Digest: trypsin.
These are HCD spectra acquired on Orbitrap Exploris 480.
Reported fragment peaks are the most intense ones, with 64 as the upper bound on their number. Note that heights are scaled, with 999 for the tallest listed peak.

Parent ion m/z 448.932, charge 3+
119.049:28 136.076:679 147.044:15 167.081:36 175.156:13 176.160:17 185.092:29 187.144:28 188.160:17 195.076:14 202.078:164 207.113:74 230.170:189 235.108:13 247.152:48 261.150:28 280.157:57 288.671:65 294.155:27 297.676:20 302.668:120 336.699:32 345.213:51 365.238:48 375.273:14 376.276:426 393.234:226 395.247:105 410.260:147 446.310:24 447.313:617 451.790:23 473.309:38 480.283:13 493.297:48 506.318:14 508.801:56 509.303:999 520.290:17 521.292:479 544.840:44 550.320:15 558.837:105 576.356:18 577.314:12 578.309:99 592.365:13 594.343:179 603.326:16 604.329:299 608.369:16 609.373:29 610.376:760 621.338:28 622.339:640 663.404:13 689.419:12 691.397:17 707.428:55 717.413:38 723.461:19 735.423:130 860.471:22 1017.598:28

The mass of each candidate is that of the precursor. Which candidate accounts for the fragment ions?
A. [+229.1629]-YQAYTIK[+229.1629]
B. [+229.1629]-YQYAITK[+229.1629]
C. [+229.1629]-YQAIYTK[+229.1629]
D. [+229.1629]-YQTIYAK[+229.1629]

Select D ([+229.1629]-YQTIYAK[+229.1629]). Matches (b and y ions) = 3 for A, 3 for B, 3 for C and 8 for D.

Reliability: fairly confident, 90%
Labelled peaks: {"imm. Y": 136.076, "int. YA-CO": 207.113, "cleaved tag": 230.170, "int. YA": 235.108, "a1": 365.238, "y1": 376.276, "b1": 393.234, "y2": 447.313, "a2": 493.297, "b2": 521.292, "y3-H2O": 592.365, "a3": 594.343, "b3-H2O": 604.329, "y3": 610.376, "b3": 622.339, "a4": 707.428, "b4-H2O": 717.413, "y4": 723.461, "b4": 735.423}